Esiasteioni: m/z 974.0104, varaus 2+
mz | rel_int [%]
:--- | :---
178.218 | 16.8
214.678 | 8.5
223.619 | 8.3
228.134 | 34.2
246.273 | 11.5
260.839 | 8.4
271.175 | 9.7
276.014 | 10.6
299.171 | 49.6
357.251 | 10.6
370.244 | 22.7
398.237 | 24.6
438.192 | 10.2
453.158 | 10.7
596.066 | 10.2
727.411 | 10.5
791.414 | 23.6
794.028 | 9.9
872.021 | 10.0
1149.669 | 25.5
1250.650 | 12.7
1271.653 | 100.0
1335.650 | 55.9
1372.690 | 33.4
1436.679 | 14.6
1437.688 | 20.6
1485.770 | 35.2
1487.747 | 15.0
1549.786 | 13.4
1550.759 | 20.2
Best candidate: GVAAVITPWNFPSAM(ox)ITR
Estimated confidence: probable, 85%
Close rivals: none of these, outside chance, 15%
Formula: C89H139N23O24S; Theoretical neutral mass: 1946.0084 Da; Backbone bonds with an ion: 6 of 17; Protein: Succinate-semialdehyde dehydrogenase, mitochondrial (ALDH5A1, P51649); Position in protein: 196-213; Taxon: Homo sapiens; Measured neutral mass: 1946.006 Da; Residues whose order the peaks leave open: G1-A3, P8-F11, P12-R18
Marked peaks:
228.134 → b3
271.175 → a4
299.171 → b4
370.244 → a5
398.237 → b5
727.411 → y7-CH4SO
791.414 → y7
1271.653 → y11-CH4SO
1335.650 → y11
1372.690 → y12-CH4SO
1436.679 → y12
1437.688 → y12 13C
1549.786 → y13

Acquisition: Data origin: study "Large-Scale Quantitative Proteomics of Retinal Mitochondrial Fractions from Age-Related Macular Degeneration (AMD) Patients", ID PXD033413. The origin of the sample is Homo sapiens. The sample: material: retinal pigment epithelium, organelle-enriched fraction; clinical group: early AMD (Minnesota Grading System stage 2). The protein sample was treated with trypsin for digestion. Source instrument: Orbitrap Fusion Lumos.